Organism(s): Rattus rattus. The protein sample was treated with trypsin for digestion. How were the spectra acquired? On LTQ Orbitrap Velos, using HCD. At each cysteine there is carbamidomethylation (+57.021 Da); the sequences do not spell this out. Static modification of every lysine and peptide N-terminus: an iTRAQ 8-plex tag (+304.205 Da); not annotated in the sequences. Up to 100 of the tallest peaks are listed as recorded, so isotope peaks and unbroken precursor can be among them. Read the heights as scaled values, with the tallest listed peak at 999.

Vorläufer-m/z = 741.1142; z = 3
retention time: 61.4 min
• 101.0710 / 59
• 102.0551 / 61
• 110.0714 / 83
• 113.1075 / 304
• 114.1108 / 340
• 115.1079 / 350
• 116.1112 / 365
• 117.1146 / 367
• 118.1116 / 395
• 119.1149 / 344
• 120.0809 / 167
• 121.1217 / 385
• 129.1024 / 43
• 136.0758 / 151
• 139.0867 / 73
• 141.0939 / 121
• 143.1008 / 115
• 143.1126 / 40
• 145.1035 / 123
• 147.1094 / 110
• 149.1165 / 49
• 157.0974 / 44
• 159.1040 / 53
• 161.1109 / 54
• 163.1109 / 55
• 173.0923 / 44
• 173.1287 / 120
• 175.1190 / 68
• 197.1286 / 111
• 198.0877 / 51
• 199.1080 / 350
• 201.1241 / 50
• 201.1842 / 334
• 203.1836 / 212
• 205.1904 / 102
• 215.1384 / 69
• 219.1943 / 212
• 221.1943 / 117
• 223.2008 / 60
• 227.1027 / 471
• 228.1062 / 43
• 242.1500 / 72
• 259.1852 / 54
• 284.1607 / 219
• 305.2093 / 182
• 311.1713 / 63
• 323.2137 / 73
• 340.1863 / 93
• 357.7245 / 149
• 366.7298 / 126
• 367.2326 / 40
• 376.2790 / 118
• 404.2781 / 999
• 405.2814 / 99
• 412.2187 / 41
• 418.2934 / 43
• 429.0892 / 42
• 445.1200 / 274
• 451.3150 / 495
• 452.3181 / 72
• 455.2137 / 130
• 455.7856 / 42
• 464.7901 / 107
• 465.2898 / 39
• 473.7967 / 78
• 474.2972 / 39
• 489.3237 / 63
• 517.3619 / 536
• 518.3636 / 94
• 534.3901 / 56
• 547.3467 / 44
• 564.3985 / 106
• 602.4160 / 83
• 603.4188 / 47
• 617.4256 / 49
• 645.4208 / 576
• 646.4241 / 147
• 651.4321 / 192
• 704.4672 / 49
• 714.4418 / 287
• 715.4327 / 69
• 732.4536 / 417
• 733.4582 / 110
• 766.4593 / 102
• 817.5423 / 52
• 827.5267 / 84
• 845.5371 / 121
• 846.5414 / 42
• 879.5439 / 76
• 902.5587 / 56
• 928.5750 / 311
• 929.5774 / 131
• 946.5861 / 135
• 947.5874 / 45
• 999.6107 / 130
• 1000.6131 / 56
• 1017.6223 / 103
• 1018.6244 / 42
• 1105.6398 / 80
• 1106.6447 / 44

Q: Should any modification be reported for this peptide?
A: Modifications to report: none.

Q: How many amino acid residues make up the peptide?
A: It contains 15 residues.

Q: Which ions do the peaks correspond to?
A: 451.3150 [y1], 564.3985 [y2], 651.4321 [y3], 766.4593 [y4], 879.5439 [y5], 1105.6398 [y7], 404.2781 [b1], 517.3619 [b2], 645.4208 [b3], 732.4536 [b4], 845.5371 [b5], 946.5861 [b6], 1017.6223 [b7], 714.4418 [b4-H2O], 715.4327 [b4-NH3], 827.5267 [b5-H2O], 928.5750 [b6-H2O], 999.6107 [b7-H2O], 617.4256 [a3], 704.4672 [a4], 817.5423 [a5], 173.0923 [internal TA], 173.1287 [internal SL-CO], 197.1286 [internal VP], 199.1080 [internal PE-CO], 201.1241 [internal SL], 215.1384 [internal LT], 227.1027 [internal PE], 242.1500 [internal LQ], 340.1863 [internal PEL], 455.2137 [internal PELD], 101.0710 [Imm-Q], 102.0551 [Imm-E], 305.2093 [intact tag], 113.1075 [tag reporter], 114.1108 [tag reporter], 115.1079 [tag reporter], 116.1112 [tag reporter], 117.1146 [tag reporter], 118.1116 [tag reporter], 119.1149 [tag reporter], 121.1217 [tag reporter], 228.1062 [internal PE iso1], 405.2814 [b1 iso1], 452.3181 [y1 iso1], 518.3636 [b2 iso1], 646.4241 [b3 iso1], 733.4582 [b4 iso1], 846.5414 [b5 iso1], 929.5774 [b6-H2O iso1], 947.5874 [b6 iso1], 1000.6131 [b7-H2O iso1], 1018.6244 [b7 iso1], 1106.6447 [y7 iso1]

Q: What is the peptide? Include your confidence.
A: VLQSLTAVPELDSLK (very strong)

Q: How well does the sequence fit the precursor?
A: From the calculated m/z, 741.1136, an error of +0.8 ppm follows.

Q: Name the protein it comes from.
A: Adenylyltransferase and sulfurtransferase MOCS3 (Mocs3, A0ABK0L1R3, Rattus norvegicus), residues 516 to 530.